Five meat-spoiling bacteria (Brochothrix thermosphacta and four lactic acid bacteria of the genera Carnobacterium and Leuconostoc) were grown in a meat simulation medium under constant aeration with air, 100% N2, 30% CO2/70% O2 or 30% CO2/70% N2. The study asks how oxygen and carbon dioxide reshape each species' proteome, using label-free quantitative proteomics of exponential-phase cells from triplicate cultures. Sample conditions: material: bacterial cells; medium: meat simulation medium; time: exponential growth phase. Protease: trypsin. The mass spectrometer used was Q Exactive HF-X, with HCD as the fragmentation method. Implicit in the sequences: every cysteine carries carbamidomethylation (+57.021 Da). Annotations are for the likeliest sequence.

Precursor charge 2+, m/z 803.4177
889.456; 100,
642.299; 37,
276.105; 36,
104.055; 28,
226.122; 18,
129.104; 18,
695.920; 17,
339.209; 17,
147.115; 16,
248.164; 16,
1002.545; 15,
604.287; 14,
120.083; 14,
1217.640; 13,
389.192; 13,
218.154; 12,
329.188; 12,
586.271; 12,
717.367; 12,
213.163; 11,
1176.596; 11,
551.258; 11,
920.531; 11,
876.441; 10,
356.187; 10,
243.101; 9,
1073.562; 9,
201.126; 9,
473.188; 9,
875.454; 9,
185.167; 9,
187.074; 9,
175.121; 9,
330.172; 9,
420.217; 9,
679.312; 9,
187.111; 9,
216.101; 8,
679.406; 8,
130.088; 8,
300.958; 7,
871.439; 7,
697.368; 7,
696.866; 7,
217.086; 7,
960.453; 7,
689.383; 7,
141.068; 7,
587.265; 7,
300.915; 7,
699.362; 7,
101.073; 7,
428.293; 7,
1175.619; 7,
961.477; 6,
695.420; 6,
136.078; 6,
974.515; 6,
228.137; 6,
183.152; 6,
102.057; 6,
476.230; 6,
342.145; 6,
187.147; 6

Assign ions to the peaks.
mz,ion
889.456,y9
276.105,b3
104.055,immonium M
129.104,y1-H2O
339.209,QIP internal
147.115,y1
248.164,y2
1002.545,y10
604.287,b6
1217.640,y12
389.192,b4
329.188,LSQ internal
586.271,b6-H2O
717.367,b7
551.258,y5
201.126,LS internal
420.217,y4
679.312,y7
216.101,SQ internal
130.088,y1-NH3
871.439,y9-H2O
217.086,N[Deamidated]T internal
587.265,b6-NH3
699.362,b7-H2O
101.073,immonium Q
476.230,b5

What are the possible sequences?
SGMLSQIPLGAMGN[Deamidated]TK
Confidence: 0.98

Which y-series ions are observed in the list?
y1, y2, y4, y5, y7, y9, y10 and y12.